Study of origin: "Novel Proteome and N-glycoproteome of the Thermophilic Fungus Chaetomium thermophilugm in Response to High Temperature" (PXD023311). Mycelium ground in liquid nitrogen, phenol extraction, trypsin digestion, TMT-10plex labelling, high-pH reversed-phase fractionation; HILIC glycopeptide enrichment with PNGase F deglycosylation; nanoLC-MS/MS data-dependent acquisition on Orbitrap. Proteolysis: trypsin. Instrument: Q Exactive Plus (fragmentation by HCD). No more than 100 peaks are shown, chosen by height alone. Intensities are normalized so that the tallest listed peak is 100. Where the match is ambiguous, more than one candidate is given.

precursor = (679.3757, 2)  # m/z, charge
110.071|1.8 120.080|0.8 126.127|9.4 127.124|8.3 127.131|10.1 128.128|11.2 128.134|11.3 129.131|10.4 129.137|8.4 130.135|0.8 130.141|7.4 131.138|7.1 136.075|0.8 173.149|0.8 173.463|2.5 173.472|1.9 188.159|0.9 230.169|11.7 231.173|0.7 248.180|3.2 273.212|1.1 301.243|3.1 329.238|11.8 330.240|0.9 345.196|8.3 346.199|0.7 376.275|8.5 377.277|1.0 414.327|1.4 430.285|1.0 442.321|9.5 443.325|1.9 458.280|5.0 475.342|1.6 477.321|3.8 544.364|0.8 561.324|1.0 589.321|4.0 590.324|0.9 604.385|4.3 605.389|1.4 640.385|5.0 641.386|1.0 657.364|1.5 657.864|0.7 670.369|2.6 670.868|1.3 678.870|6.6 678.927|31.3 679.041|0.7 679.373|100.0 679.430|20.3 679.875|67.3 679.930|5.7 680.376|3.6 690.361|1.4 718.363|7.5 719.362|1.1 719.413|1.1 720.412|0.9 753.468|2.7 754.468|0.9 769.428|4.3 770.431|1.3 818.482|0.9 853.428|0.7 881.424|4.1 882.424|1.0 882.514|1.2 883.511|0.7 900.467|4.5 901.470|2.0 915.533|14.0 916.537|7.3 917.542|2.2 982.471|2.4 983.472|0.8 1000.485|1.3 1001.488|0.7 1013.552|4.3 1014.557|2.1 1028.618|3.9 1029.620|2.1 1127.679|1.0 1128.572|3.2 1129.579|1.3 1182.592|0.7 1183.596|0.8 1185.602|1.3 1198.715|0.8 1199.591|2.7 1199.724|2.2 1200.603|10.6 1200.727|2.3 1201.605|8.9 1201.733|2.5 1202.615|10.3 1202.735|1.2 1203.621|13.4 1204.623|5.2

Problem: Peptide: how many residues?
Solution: Residues: 7.

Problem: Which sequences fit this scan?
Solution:
1. (+229.16)-DLMEYTK(+229.16): very strong, 99%

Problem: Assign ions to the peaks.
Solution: 126.127: tag reporter, 127.124: tag reporter, 127.131: tag reporter, 128.128: tag reporter, 128.134: tag reporter, 129.131: tag reporter, 129.137: tag reporter, 130.135: tag reporter, 130.141: tag reporter, 131.138: tag reporter, 136.075: immonium Y, 230.169: intact tag, 231.173: intact tag+i, 345.196: b1, 346.199: b1+i, 376.275: y1, 377.277: y1+i, 430.285: a2, 458.280: b2, 477.321: y2, 561.324: a3, 589.321: b3, 590.324: b3+i, 640.385: y3, 641.386: y3+i, 670.369: precursor-H2O²⁺, 670.868: precursor-H2O²⁺+i, 679.373: precursor²⁺, 679.875: precursor²⁺+i, 680.376: precursor²⁺+2i, 718.363: b4, 719.362: b4+i, 769.428: y4, 770.431: y4+i, 853.428: a5, 881.424: b5, 882.424: b5+i, 900.467: y5, 901.470: y5+i, 982.471: b6, 983.472: b6+i, 1013.552: y6, 1014.557: y6+i
Apparently also in the isolation window: (+229.16)-VIPVDEVK(+229.16), charge 2, m/z 678.93; its peaks: 442.321: b2, 475.342: y2, 604.385: y3, 719.413: y4, 753.468: b5, 818.482: y5, 882.514: b6, 915.533: y6, 1028.618: y7